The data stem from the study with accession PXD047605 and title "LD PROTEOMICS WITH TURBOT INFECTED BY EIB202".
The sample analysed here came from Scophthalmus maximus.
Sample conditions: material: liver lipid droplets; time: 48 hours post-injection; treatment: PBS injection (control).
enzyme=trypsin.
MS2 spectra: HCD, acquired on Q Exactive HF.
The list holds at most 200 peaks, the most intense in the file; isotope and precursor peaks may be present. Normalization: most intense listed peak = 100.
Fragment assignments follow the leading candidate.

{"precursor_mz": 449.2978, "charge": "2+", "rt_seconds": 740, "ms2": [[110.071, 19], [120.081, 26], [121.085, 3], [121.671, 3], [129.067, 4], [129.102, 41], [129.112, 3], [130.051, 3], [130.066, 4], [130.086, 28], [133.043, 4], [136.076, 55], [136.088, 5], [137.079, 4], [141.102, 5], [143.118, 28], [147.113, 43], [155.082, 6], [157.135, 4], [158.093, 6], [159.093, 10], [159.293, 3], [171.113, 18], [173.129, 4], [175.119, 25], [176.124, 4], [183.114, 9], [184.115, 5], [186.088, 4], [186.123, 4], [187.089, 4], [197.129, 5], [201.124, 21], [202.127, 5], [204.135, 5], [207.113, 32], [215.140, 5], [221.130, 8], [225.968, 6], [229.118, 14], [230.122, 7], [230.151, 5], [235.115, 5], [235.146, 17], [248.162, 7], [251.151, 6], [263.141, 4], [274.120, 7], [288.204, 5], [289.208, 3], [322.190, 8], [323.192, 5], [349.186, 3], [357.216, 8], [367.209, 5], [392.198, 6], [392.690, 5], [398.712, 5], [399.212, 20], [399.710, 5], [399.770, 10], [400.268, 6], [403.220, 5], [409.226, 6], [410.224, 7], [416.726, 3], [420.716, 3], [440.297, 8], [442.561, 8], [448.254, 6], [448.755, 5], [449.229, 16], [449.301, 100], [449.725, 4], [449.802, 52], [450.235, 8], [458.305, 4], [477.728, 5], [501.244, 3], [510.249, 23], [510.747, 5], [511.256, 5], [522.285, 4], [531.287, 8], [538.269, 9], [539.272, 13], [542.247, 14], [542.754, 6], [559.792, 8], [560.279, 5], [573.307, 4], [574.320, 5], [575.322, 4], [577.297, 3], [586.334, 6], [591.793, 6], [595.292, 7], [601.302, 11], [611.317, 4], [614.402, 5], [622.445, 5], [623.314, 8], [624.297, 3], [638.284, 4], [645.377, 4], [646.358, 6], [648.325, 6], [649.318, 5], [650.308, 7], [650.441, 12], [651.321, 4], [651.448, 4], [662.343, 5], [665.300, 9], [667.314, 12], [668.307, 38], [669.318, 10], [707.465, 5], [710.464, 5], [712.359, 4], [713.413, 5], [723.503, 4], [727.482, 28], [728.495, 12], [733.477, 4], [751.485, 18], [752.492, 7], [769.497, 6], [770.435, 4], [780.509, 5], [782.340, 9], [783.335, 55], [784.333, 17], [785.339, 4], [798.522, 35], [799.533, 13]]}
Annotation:
y(1) +K 147.11
y(2) +T 248.16
y(4) +PL 458.31
y(5) +R 614.40
y(6) +L 727.48
y(7) +A 798.52
y(7) 2+ 399.77
b(2) +VA 171.11
b(4) +LR 440.30
b(6) +PL 650.44
b(7) +T 751.49
y(1)-H2O 129.10
y(1)-NH3 130.09
y(2)-H2O 230.15
y(6)-NH3 710.46
y(7)-H2O 780.51
b(7)-H2O 733.48
a(2) 143.12
a(6) 622.45
parent 2+ 449.30
y(7) 2+ isotope 400.27
parent 2+ isotope 449.80
b(6) isotope 651.45
b(7) isotope 752.49
Candidate: VALRPLTK (99%)
Calculated mass: 896.5807 Da
Error: +0.3 ppm
Intensity explained: 34%
Cleavages seen: 6 of 7
Neutral mass: 896.581 Da
Order not fixed by the main ion series: P5-L6